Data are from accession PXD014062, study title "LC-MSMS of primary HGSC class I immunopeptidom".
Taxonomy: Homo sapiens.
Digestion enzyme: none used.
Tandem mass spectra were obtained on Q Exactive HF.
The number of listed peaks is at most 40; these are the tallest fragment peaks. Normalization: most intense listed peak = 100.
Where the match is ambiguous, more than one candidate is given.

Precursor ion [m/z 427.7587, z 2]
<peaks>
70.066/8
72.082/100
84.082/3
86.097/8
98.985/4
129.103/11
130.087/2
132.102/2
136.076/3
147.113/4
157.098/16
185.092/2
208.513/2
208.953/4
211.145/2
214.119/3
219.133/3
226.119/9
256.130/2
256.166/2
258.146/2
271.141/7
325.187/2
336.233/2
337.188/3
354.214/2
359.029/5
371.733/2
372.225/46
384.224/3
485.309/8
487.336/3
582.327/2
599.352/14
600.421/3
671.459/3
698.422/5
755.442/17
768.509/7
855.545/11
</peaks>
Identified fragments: {"y1": 147.113, "y3": 372.225, "y4": 485.309, "y5": 599.352, "y6": 698.422, "y7": 755.442, "b2": 157.098, "b3": 256.166, "y1-NH3": 130.087, "y2-NH3": 258.146, "y3-H2O": 354.214, "y5-NH3": 582.327, "a2": 129.103, "internal LP": 211.145, "internal VN": 214.119, "internal PQ": 226.119, "internal GVN": 271.141, "internal NLP": 325.187, "internal GVNL": 384.224, "Imm-P": 70.066, "Imm-V": 72.082, "Imm-K-NH3": 84.082, "Imm-L/I": 86.097}
Best hit: VGVNLPQK
Certainty: 0.99
Molecular formula: C38H67N11O11
Monoisotopic mass: 853.5022 Da
Error: +0.8 ppm
Matched intensity: 82%
Cleavages seen: 6 of 7
Taxon: Homo sapiens
Observed mass: 853.503 Da
Order not shown by the fragments: P6-Q7